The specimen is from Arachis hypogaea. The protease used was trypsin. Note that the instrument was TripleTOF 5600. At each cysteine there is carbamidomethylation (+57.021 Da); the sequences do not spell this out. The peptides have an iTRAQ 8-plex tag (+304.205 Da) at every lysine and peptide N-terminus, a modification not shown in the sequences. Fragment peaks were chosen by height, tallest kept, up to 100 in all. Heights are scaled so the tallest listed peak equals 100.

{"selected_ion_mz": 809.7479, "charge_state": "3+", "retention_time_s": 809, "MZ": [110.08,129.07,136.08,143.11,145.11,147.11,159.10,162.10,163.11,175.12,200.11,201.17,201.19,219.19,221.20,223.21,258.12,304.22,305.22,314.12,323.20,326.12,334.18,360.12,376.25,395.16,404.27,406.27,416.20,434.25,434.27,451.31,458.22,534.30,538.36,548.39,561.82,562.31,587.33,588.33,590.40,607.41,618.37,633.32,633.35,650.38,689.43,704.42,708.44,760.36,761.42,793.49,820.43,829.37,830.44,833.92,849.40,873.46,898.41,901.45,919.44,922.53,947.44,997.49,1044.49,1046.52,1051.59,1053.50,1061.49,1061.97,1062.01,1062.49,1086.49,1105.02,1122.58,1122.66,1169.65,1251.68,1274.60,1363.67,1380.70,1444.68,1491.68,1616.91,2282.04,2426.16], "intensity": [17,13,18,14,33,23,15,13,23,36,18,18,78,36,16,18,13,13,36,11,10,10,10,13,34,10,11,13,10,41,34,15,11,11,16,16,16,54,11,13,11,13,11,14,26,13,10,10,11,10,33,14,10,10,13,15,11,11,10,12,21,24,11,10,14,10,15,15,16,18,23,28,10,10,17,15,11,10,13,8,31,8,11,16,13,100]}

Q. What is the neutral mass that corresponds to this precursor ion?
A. Taking the proton mass 1.00728 off the m/z and then multiplying by 3 gives 2426.222 Da.

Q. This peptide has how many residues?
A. The peptide has 15 residues.

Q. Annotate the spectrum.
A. y1 +R 175.12, y2 +K 607.41, y3 +W 793.49, y4 +E 922.53, y5 +E 1051.59, y6 2+ +A 561.82, y7 +E 1251.68, y8 +E 1380.70, y11 2+ +SAQ 833.92, y14 2+ +QAQ 997.49, b1 +E 434.25, b2 +Q 562.31, b3 +A 633.35, b4 +Q 761.42, y2-NH3 590.40, y8-NH3 1363.67, b5-H2O 830.44, b6-H2O 901.45

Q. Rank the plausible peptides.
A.
1. EQAQSAQEEAEEWKR: 0.99

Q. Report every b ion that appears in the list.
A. b1, b2, b3 and b4.

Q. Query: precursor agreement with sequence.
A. Error -2.8 ppm vs. calculated m/z 809.7502.

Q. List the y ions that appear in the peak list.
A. y1, y2, y3, y4, y5, y6, y7, y8, y11 and y14.

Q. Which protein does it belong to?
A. GB1/RHD3-type G domain-containing protein (Ahy_A03g011504, A0A445DQX3), residues 634 to 648; it is shared, with other genes numbering 1.